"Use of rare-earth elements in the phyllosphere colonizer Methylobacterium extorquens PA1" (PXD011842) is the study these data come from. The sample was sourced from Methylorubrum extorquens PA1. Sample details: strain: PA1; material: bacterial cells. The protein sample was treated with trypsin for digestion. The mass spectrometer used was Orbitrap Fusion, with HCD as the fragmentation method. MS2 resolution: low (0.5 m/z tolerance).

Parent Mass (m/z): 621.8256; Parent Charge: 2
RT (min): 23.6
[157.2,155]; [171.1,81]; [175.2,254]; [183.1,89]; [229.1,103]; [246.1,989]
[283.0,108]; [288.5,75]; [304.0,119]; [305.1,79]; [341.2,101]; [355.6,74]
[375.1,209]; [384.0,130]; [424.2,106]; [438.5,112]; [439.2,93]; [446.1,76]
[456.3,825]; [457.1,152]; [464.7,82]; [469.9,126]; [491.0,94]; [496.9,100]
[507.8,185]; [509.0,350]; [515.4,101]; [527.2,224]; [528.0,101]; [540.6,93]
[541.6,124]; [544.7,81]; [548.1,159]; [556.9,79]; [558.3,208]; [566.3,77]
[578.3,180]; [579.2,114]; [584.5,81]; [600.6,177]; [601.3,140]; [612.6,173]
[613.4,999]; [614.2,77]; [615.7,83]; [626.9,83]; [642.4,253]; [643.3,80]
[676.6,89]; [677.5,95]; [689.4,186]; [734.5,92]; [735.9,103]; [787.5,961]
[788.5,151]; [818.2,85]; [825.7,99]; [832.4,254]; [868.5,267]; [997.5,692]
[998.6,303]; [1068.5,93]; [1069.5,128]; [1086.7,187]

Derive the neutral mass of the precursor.
With 1.00728 as the proton mass, (m/z − 1.00728) × 2 = 1241.637 Da.

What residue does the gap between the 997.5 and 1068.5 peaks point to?
Gap 71.0: alanine (A), residue mass 71.0.

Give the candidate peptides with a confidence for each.
RALDSVPEEAR (prob. 0.99)

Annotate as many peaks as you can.
246.1: y2
787.5: y7
456.3: b4
997.5: b9
998.6: b9 M+1
868.5: b8
175.2: y1
642.4: b6
1086.7: y10
157.2: y1-H2O
457.1: b4 M+1
788.5: y7 M+1
601.3: y5
341.2: b3
439.2: b4-NH3
1068.5: b10
643.3: b6 M+1

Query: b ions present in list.
b3, b4, b6, b8, b9 and b10.

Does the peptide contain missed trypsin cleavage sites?
Number missed: 1, directly after R1.

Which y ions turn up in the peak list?
y1, y2, y5, y7 and y10.